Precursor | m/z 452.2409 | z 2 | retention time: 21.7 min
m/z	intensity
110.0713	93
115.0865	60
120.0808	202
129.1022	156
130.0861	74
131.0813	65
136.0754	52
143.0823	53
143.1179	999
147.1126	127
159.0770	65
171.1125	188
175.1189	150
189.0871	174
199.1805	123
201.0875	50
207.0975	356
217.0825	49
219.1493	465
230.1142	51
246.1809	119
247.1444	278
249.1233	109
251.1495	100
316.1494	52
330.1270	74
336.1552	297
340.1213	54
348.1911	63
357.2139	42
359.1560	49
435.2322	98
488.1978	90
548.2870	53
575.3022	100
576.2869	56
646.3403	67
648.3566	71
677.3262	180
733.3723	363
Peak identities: a2 at 143.1179, y7 at 733.3723, b2 at 171.1125, y1-H2O at 129.1022, y1 at 147.1126, y2 at 246.1809, y5 at 575.3022, y1-NH3 at 130.0861, int AEE at 330.1270, y6 at 646.3403, int SAA at 230.1142, int SAAE at 359.1560, y3-H2O at 357.2139
Leading candidate: AVSAAEEVK
ID confidence: firm, 99%
Modified residues: none; Matched intensity: 41%; Cleavages seen: 5 of 8; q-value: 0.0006; Neutral mass: 902.467 Da; Residues whose order the peaks leave open: A1-V2, A5-E7

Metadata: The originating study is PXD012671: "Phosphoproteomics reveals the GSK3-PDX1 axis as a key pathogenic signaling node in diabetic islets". The study's record names Homo sapiens and Mus musculus. Conditions of this sample: material: pancreatic islets. Enzyme: trypsin. Recorded with HCD fragmentation (instrument: Q Exactive).